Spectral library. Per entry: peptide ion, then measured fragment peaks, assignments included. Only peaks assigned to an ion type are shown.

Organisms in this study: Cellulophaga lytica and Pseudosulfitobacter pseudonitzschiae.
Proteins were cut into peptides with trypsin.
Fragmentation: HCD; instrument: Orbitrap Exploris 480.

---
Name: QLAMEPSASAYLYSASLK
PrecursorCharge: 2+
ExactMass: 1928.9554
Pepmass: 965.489
peaks:
  - [104.053, 4, "immonium M"]
  - [129.102, 4, "y1-H2O"]
  - [203.085, 4, "internal AM"]
  - [214.155, 21, "a2"]
  - [224.140, 4, "b2-H2O"]
  - [242.150, 23, "b2"]
  - [261.091, 9, "internal ME"]
  - [295.177, 7, "b3-H2O"]
  - [296.160, 11, "b3-NH3"]
  - [313.187, 30, "b3"]
  - [332.128, 6, "internal AME"]
  - [426.217, 6, "b4-H2O"]
  - [427.201, 9, "b4-NH3"]
  - [444.227, 9, "b4"]
  - [505.298, 9, "y5"]
  - [545.276, 4, "a5"]
  - [555.260, 12, "b5-H2O"]
  - [573.270, 10, "b5"]
  - [668.363, 10, "y6"]
  - [679.355, 14, "y13 2+"]
  - [781.447, 8, "y7"]
  - [944.512, 9, "y8"]
  - [956.481, 23, "p-H2O 2+"]
  - [1015.547, 6, "y9"]
  - [1102.578, 11, "y10"]
  - [1173.620, 7, "y11"]
  - [1260.645, 8, "y12"]
  - [1339.686, 4, "y13-H2O"]
  - [1357.702, 100, "y13"]
  - [1468.735, 4, "y14-H2O"]
  - [1486.745, 15, "y14"]
  - [1617.785, 9, "y15"]
  - [1688.828, 9, "y16"]
Certainty: confident